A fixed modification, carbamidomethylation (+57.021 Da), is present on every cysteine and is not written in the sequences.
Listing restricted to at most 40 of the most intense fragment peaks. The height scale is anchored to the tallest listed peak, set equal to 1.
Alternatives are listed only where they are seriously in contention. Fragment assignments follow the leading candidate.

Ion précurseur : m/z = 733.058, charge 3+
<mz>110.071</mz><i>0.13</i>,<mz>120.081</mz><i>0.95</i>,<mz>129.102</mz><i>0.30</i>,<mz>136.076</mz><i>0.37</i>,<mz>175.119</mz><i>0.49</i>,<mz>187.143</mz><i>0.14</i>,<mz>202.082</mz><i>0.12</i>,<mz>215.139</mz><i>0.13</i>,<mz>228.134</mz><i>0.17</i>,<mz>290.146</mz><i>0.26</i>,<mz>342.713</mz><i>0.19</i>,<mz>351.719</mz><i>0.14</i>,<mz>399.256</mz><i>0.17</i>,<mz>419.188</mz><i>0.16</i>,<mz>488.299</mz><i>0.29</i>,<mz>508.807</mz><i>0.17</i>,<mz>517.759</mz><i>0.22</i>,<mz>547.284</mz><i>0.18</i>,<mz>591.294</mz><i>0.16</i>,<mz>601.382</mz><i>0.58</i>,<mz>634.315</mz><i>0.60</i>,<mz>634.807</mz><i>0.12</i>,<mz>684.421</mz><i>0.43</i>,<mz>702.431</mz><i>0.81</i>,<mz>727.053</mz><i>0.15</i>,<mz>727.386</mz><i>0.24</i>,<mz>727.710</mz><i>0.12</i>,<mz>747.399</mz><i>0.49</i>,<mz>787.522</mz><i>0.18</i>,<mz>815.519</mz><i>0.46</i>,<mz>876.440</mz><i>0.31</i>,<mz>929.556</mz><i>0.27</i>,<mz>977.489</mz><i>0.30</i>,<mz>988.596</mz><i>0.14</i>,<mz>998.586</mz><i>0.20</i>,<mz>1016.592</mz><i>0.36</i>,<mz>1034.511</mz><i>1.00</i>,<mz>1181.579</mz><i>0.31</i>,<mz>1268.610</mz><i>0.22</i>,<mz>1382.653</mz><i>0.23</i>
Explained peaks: 175.119 y1+, 290.146 y2+, 419.188 y3+, 547.284 y4+, 634.315 y5+, 747.399 y6+, 876.440 y7+, 977.489 y8+, 1034.511 y9+, 517.759 y9++, 1181.579 y10+, 591.294 y10++, 1268.610 y11+, 634.807 y11++, 1382.653 y12+, 488.299 b4+, 601.382 b5+, 702.431 b6+, 351.719 b6++, 815.519 b7+, 929.556 b8+, 1016.592 b9+, 684.421 b6-H2O+, 342.713 b6-H2O++, 399.256 b7-H2O++, 998.586 b9-H2O+, 787.522 a7+, 988.596 a9+, 727.053 precursor-H2O+++, 727.386 precursor-NH3+++, 187.143 int. IT-CO, 202.082 int. NS, 215.139 int. IT, 228.134 int. IN, 120.081 imm(F)
Potential peptides:
* RAFIITINSFGTELSKEDR, probability 99%
Modifications: none
Formula: C97H157N27O31
Share of listed intensity explained: 91%
Backbone bonds with an ion: 15 of 18
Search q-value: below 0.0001
Protein match: V-type proton ATPase subunit d 1 (Atp6v0d1, P51863)
Location: 219-237
Taxon: Mus musculus
Neutral mass: 2196.152 Da
Residues the ladder does not order: R1-I4

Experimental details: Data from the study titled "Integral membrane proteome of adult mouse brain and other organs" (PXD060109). The biological source of the sample is Mus musculus. Digestion: trypsin.